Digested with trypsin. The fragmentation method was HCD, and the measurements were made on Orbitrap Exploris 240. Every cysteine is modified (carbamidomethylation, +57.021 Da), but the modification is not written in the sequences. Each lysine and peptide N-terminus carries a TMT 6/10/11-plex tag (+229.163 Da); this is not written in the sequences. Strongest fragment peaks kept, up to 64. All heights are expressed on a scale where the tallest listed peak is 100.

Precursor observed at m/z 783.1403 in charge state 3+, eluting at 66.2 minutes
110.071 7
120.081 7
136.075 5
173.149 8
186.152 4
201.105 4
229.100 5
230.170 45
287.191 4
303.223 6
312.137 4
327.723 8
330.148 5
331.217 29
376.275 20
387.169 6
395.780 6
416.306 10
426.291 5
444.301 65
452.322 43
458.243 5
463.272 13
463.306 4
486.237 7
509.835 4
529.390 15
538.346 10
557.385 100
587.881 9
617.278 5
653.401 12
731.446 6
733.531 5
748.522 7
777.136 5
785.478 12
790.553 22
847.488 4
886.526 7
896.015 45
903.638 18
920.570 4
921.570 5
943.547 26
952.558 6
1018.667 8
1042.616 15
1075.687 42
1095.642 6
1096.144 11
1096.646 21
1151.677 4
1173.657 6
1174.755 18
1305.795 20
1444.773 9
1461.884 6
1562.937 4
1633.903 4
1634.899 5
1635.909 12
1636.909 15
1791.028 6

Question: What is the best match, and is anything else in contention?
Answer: TLLPMTGVMVGDIGKK, 99%

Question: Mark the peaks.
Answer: [(201.105, "internal PM-CO"), (229.100, "internal PM"), (230.170, "whole tag"), (303.223, "a1"), (312.137, "internal PMT-H2O"), (330.148, "internal PMT"), (331.217, "b1"), (376.275, "y1"), (387.169, "internal PMTG"), (395.780, "y3^2+"), (416.306, "a2"), (426.291, "b2-H2O"), (444.301, "b2"), (452.322, "y4^2+"), (486.237, "internal PMTGV"), (509.835, "y5^2+"), (529.390, "a3"), (538.346, "y6^2+"), (557.385, "b3"), (587.881, "y7^2+"), (617.278, "internal PMTGVM"), (653.401, "y8^2+"), (731.446, "y10^2+"), (733.531, "y2"), (777.136, "p-H2O^3+"), (785.478, "b5"), (790.553, "y3"), (847.488, "y12^2+"), (886.526, "b6"), (896.015, "y13^2+"), (903.638, "y4"), (943.547, "b7"), (952.558, "y14^2+"), (1018.667, "y5"), (1042.616, "b8"), (1075.687, "y6"), (1173.657, "b9"), (1174.755, "y7"), (1305.795, "y8"), (1444.773, "b12"), (1461.884, "y10"), (1562.937, "y11"), (1791.028, "y13")]

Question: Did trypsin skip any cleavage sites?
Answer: Yes: after K15 (1 in all).

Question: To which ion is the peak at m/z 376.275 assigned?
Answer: m/z 376.275 corresponds to y1, i.e. the last residue (K), charge 1+.

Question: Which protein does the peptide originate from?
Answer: Peroxisomal acyl-coenzyme A oxidase 3 (Acox3, Q9EPL9), residues 235 to 250.

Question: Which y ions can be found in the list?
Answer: y1, y2, y3, y4, y5, y6, y7, y8, y10, y11, y12, y13 and y14.